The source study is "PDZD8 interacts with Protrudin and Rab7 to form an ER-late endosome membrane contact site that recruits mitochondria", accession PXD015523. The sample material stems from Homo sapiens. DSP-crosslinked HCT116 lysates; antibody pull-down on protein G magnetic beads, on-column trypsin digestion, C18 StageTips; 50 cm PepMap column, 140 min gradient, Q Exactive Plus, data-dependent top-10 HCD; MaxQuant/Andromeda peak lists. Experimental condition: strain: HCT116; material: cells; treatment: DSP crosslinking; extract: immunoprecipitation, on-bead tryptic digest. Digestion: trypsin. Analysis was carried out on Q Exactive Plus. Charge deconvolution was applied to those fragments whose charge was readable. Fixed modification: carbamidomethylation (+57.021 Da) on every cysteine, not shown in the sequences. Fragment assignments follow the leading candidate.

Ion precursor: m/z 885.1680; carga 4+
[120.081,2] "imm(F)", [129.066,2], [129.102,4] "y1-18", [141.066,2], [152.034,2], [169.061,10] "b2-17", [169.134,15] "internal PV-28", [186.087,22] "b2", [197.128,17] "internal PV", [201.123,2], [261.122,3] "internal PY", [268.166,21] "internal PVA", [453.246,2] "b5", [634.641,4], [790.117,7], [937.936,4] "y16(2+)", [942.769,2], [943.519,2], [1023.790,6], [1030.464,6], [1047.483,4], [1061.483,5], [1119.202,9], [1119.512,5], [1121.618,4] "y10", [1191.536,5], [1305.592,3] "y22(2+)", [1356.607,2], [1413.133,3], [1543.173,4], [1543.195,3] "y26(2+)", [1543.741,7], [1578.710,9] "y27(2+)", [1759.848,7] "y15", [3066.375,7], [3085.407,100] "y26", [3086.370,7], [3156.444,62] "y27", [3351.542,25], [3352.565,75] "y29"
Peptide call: GQPVAPYNTTQFLMDDHDQEEPDLKTGLYSK 0.90
Mods: none
Chemical formula: C155H233N39O54S
Theoretical neutral mass: 3536.6406 Da
Error: +0.7 ppm
Cleavages seen: 7 of 30
Source protein: Protein HEXIM1 (HEXIM1, O94992)
Location: 197-227
Organism: Homo sapiens
Measured neutral mass: 3536.643 Da
Order not fixed by the main ion series: G1-Q2, P3-V4, P6-T9, T10-D15, H17-E21, P22-K31